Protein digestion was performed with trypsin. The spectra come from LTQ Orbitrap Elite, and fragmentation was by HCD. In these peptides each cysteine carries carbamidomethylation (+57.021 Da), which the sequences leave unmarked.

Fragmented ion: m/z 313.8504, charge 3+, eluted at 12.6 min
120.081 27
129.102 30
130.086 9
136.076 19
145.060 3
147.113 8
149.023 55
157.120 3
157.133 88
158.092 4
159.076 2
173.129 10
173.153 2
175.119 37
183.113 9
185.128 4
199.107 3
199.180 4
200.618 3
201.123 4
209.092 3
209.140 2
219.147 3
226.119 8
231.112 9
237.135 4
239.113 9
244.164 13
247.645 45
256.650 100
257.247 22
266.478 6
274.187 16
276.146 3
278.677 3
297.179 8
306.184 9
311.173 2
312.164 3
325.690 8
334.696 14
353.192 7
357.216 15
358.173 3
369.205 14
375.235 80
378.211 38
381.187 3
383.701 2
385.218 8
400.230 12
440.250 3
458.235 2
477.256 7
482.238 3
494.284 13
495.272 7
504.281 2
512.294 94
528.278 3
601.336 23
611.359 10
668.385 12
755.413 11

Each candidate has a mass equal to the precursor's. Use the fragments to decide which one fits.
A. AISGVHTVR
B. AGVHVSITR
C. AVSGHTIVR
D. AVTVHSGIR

Answer: A
b and y ions matched to peaks: 12 for A, 2 for B, 3 for C and 4 for D.

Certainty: confident
Labelled peaks: y1 +R = 175.119 | y2 +V = 274.187 | y3 +T = 375.235 | y4 +H = 512.294 | y4^2 = 256.650 | y5 +V = 611.359 | y5^2 = 306.184 | y6 +G = 668.385 | y6^2 = 334.696 | y7 +S = 755.413 | y7^2 = 378.211 | b2 +AI = 185.128 | y1-NH3 = 158.092 | y4-H2O = 494.284 | y4-NH3 = 495.272 | y4-H2O^2 = 247.645 | y5-H2O^2 = 297.179 | y6-H2O^2 = 325.690 | y7-H2O^2 = 369.205 | b4-H2O = 311.173 | a2 = 157.133 | a3 = 244.164 | internal SG = 145.060 | internal IS-CO = 173.129 | internal IS-H2O = 183.113 | internal IS = 201.123 | internal VH-CO = 209.140 | internal VH = 237.135 | internal HT = 239.113 | internal ISGV = 357.216 | internal SGVH = 381.187